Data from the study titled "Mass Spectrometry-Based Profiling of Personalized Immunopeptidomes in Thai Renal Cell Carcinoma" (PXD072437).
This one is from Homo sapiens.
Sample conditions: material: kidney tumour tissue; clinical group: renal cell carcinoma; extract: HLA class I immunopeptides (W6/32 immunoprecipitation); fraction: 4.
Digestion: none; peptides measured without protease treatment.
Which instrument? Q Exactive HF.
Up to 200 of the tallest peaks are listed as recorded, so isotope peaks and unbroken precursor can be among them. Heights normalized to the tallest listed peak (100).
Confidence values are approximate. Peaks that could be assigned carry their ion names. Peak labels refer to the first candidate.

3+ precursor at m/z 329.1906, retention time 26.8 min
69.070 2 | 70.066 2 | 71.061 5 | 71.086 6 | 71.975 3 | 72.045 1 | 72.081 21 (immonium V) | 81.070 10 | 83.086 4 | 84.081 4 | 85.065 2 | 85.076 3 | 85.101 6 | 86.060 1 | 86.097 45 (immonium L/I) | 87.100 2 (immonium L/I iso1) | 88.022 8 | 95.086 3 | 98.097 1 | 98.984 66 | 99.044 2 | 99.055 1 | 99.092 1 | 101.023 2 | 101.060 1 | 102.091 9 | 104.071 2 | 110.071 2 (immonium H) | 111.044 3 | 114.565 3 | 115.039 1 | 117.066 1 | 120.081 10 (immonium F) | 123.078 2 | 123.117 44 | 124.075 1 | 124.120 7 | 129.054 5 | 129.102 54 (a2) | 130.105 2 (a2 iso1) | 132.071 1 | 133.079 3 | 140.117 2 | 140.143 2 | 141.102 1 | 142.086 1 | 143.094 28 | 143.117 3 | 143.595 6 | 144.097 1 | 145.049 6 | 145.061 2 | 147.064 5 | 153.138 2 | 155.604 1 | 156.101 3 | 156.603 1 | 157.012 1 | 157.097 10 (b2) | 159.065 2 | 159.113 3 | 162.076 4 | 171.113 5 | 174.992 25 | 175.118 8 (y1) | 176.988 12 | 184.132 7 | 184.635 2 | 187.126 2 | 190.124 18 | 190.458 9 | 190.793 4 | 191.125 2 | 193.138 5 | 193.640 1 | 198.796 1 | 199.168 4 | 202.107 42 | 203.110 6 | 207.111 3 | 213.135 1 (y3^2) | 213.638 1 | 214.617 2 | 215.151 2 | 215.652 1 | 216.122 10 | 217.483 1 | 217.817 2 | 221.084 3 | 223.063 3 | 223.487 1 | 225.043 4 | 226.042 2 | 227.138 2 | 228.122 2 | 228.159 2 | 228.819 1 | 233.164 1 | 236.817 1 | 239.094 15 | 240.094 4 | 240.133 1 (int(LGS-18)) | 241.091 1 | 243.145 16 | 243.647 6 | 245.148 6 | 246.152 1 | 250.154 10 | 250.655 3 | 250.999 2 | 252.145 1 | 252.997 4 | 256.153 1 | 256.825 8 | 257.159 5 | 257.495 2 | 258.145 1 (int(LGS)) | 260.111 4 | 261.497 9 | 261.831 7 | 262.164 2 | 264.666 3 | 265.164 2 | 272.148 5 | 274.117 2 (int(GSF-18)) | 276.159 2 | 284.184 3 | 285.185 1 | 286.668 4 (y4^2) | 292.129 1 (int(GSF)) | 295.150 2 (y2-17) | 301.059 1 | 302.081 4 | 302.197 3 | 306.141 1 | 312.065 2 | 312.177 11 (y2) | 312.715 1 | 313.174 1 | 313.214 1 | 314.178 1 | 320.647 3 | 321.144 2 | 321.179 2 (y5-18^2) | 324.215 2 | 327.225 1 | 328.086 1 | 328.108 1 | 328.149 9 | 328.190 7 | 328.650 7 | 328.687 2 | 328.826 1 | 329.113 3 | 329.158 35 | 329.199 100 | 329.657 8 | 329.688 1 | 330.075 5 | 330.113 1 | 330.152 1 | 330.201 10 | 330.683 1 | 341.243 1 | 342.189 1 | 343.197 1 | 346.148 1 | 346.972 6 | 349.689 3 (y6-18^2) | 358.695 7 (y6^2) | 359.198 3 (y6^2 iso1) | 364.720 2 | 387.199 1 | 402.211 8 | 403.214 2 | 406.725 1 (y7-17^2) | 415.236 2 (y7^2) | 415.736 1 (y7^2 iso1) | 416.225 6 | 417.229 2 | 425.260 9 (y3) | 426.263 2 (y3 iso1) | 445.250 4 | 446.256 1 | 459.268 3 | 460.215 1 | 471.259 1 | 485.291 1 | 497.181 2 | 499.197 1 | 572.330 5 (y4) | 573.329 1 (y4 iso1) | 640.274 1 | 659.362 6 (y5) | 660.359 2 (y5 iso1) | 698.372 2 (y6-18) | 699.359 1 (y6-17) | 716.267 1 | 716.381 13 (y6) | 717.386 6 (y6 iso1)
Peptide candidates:
1. GVLGSFIHR [near certain]
Mods: none | Elemental formula: C45H72N14O11 | Calculated mass: 984.5505 Da | Matched intensity: 22% | Backbone bonds with an ion: 7 of 8 | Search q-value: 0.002 | Source protein: Vacuolar protein sorting-associated protein 33A (VPS33A, Q96AX1) | Organism: Homo sapiens | Observed mass: 984.550 Da | Stretches of unproven order: G1-V2